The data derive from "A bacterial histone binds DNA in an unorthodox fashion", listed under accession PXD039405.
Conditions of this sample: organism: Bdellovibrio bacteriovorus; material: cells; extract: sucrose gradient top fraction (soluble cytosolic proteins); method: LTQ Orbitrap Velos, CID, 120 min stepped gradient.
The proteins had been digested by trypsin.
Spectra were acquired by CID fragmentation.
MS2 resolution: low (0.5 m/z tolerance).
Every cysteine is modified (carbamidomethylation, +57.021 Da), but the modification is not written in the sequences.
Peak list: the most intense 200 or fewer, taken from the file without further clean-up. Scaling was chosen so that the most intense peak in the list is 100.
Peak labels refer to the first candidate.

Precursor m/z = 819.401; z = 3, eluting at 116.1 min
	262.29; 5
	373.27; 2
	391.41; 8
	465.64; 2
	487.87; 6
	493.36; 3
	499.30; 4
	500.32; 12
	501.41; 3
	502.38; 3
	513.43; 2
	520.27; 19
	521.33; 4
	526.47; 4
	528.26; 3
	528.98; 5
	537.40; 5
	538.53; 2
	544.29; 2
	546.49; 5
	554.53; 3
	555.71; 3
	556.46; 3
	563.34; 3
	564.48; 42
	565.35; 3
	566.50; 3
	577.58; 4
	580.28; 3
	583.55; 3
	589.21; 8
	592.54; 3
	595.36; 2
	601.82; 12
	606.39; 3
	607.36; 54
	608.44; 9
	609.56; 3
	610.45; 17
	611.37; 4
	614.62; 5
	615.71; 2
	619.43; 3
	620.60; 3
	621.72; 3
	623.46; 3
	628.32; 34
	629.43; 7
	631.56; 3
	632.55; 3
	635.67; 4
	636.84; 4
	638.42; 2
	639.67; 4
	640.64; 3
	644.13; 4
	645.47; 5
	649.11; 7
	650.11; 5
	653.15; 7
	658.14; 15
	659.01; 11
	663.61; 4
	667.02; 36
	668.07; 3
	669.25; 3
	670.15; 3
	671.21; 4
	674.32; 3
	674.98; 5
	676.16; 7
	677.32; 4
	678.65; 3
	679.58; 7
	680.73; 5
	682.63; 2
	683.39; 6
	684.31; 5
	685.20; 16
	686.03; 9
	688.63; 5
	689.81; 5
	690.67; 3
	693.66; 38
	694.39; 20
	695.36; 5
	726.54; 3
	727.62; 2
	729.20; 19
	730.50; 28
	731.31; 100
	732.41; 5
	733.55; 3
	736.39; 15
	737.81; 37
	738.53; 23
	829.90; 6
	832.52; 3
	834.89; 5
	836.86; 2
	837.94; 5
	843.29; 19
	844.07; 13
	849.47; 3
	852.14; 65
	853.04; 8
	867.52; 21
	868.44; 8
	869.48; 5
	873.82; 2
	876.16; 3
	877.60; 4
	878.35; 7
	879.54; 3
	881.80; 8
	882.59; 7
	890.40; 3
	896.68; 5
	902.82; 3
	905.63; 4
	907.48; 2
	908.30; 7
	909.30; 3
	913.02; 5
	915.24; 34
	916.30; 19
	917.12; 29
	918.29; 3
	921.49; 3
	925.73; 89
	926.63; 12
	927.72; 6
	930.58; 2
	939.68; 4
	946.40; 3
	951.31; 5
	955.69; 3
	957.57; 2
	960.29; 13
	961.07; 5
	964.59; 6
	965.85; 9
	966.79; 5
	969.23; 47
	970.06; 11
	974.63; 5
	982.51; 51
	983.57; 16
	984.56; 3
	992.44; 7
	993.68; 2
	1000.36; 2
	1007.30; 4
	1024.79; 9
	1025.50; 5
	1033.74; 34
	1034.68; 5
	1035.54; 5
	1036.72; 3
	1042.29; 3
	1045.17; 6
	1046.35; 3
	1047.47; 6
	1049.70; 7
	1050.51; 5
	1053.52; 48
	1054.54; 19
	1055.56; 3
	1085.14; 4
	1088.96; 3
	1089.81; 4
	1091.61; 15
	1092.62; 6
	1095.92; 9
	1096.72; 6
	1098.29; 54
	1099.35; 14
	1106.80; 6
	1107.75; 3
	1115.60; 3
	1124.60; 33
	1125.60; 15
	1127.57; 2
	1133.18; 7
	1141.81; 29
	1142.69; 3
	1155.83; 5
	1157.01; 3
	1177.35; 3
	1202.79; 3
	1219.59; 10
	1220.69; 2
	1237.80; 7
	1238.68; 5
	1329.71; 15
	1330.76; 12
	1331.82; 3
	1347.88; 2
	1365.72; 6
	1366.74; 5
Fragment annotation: 262.29 = y2, 520.27 = y4, 607.36 = y5, 867.52 = y7, 982.51 = y8, 1053.52 = y9, 1124.60 = y10, 1365.72 = y12, 881.80 = y16++, 1095.92 = y20++, 493.36 = b5, 580.28 = b6, 694.39 = b7, 992.44 = b10, 1091.61 = b11, 1219.59 = b12, 667.02 = b13++, 737.81 = b15++, 852.14 = b17++, 925.73 = b18++, 969.23 = b19++, 1033.74 = b20++, 1098.29 = b21++, 1141.81 = b22++, 736.39 = y6-H2O, 1024.79 = b20-H2O++, 610.45 = b12++ or y11-H2O++, 521.33 = y4 isotope, 608.44 = y5 isotope, 695.36 = b7 isotope, 868.44 = y7 isotope, 983.57 = y8 isotope, 1054.54 = y9 isotope, 1092.62 = b11 isotope, 1125.60 = y10 isotope, 1366.74 = y12 isotope
Possible sequences:
#1 AHGLNSNPNSVQLAADIFSEESR: 99%
Modifications: none | Calculated monoisotopic mass: 2455.1728 Da | Explained intensity: 43% | Backbone bonds with an ion: 17 of 22 | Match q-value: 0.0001 | Organism: Bdellovibrio bacteriovorus | Measured neutral mass: 2455.181 Da | Stretches of unproven order: A1-G3, L4-N5, P8-S10